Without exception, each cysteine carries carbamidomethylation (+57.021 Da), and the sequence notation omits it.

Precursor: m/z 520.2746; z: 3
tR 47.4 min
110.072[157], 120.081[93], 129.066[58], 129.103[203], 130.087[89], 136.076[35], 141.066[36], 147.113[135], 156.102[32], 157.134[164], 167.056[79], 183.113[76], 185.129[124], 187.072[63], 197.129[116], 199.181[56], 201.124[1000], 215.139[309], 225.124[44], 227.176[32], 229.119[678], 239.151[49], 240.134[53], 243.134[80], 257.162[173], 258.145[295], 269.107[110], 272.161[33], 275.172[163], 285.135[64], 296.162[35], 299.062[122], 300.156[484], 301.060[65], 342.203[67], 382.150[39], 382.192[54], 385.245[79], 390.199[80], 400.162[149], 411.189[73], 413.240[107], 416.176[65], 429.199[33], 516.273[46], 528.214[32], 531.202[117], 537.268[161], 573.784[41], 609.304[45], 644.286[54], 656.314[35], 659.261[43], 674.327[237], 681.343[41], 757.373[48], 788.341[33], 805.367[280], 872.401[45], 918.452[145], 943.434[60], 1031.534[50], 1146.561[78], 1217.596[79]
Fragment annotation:
a2+ 201.124
b2+ 229.119
IAD internal 300.156
EI-CO internal 215.139
y2-NH3+ 258.145
y6+ 805.367
y5+ 674.327
y1-H2O+ 129.103
y2-H2O+ 257.162
IA-CO internal 157.134
y2+ 275.172
y4+ 537.268
Imm-H 110.072
HFD internal 400.162
y7+ 918.452
y1+ 147.113
IA internal 185.129
MHFD internal 531.202
MH internal 269.107
b4+ 413.240
Imm-F 120.081
y1-NH3+ 130.087
EI internal 243.134
y3+ 390.199
a4+ 385.245
y10+ 1217.596
y9+ 1146.561
b3+ 342.203
MHF internal 416.176
HF internal 285.135
AD internal 187.072
LI-CO internal 199.181
IMH internal 382.192
y8+ 1031.534
y8++ 516.273
y10++ 609.304
EI-H2O internal 225.124
y9++ 573.784
y5-H2O+ 656.314
EIAD internal 429.199
y6-NH3+ 788.341
LI internal 227.176
Candidates:
1. VEIADLIMHFDQK [very high, 99%]
Molecular formula: C70H111N17O21S
Precursor error: +10.2 ppm
Explained intensity: 84%
Cleavages seen: 11 of 12
From protein: Vitellogenin B (A0A4Y5R7W2)
Location: 1172-1184
Measured neutral mass: 1557.802 Da

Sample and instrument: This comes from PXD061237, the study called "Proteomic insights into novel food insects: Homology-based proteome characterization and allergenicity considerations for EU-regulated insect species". Sample conditions: material: dried whole insect powder. Digest: trypsin. Spectra from Q Exactive HF.